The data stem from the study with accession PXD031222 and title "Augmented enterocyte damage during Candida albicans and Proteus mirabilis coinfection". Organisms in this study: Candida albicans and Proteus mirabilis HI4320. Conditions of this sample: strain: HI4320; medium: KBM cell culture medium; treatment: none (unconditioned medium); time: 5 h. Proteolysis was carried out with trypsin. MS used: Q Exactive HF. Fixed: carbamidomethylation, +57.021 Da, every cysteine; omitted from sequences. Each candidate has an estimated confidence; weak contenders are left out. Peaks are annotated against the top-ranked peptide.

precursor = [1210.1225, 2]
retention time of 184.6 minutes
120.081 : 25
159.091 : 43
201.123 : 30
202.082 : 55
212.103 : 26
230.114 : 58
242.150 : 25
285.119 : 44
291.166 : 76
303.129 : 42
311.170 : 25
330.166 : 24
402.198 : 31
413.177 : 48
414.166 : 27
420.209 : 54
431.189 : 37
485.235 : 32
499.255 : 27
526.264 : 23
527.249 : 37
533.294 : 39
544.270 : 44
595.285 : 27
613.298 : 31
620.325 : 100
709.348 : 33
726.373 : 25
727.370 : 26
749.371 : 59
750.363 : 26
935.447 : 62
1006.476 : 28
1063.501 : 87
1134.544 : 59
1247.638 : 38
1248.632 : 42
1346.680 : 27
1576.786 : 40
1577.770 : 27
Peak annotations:
159.091,immonium W
201.123,LS internal
202.082,b2
212.103,TQ-H2O internal
230.114,TQ internal
242.150,QL internal
285.119,b3-H2O
291.166,y3
303.129,b3
330.166,VTE internal
402.198,y4-H2O
413.177,b4-H2O
414.166,b4-NH3
420.209,y4
431.189,b4
526.264,b5-H2O
527.249,b5-NH3
533.294,y5
544.270,b5
613.298,b6-H2O
620.325,y6
726.373,b7-H2O
727.370,b7-NH3
749.371,y7
935.447,y8
1006.476,y9
1063.501,y10
1134.544,y11
1247.638,y12
1248.632,y12 isotope
1346.680,y13
1576.786,y15
Match: SNTQLSLVTEVLAGAWESLESGK
Conf.: almost certain
Next best: nothing close
Formula: C105H171N27O38 | Precursor error: +1.1 ppm | Share of listed intensity explained: 86% | Protein match: LysR-family transcriptional regulator (PMI3695, B4EXP5) | Protein's organism: Proteus mirabilis | Observed mass: 2418.230 Da